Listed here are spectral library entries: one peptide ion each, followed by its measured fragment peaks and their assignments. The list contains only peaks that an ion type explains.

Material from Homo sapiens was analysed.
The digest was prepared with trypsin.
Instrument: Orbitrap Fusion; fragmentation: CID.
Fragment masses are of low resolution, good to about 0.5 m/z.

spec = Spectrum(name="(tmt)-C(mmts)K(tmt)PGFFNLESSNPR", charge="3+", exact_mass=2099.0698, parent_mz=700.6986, data=[(368.68,200,"b2^2"),(560.30,351,"y5"),(592.95,287,"b6^2"),(650.25,999,"b7^2"),(689.19,566,"y6"),(771.15,599,"b9^2"),(802.33,128,"y7"),(814.66,222,"b10^2"),(915.10,251,"b12^2"),(916.42,189,"y8")])
Estimated confidence: high